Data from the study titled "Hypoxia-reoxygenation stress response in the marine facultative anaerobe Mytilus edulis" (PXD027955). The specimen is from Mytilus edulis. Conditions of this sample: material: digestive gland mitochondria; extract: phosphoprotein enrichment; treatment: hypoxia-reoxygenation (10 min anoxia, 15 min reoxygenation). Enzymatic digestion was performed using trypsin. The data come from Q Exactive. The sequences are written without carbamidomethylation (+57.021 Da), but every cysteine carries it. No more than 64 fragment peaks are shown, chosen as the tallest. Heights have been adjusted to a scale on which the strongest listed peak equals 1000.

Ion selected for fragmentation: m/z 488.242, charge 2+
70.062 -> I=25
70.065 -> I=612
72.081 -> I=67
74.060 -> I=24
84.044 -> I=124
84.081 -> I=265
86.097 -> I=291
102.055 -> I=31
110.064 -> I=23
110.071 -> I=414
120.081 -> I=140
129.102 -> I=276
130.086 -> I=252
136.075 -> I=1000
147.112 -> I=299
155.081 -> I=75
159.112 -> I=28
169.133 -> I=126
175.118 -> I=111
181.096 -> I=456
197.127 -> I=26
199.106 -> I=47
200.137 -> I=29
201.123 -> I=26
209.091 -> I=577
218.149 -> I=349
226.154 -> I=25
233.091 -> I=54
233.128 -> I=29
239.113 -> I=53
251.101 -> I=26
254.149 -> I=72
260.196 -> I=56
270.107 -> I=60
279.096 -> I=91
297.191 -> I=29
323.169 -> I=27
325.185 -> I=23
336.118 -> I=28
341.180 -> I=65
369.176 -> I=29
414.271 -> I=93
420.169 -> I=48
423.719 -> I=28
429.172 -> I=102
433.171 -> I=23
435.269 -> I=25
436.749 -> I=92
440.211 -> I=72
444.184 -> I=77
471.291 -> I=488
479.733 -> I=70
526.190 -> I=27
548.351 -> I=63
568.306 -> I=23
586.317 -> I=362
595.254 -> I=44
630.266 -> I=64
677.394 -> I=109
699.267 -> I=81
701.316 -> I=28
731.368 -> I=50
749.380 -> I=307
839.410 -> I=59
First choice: EPYDGPVAK
Confidence: 99%
Elemental formula: C44H66N10O15; Calculated mass: 974.4709 Da; Bond coverage: 7 of 8; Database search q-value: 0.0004; From protein: dihydropyrimidinase (MEDL_35967, A0A8S3SMY3); Residues: 453-461; Protein's organism: Mytilus edulis; Neutral mass: 974.469 Da; Order not shown by the fragments: P6-V7
Identified fragments:
| m/z | ion |
|---|---|
| 136.075 | Y immonium |
| 70.065 | P immonium |
| 209.091 | b2-H2O |
| 471.291 | y5 |
| 586.317 | y6 |
| 218.149 | y2 |
| 749.380 | y7 |
| 147.112 | y1 |
| 129.102 | y1-H2O |
| 84.081 | K-NH3 immonium |
| 130.086 | y1-NH3 |
| 169.133 | internal PV-CO |
| 84.044 | E-H2O immonium |
| 414.271 | y4 |
| 279.096 | internal YD |
| 155.081 | internal GP |
| 254.149 | internal GPV |
| 72.081 | V immonium |
| 270.107 | internal DGP |
| 731.368 | y7-H2O |
| 199.106 | a2 |
| 102.055 | a1 |
| 369.176 | internal DGPV |
| 200.137 | y2-H2O |
| 423.719 | y8++ |
| 336.118 | internal YDG |
| 197.127 | internal PV |
| 251.101 | internal YD-CO |
| 201.123 | y2-NH3 |
| 568.306 | y6-H2O |
| 433.171 | internal PYDG |
| 325.185 | internal GPVA |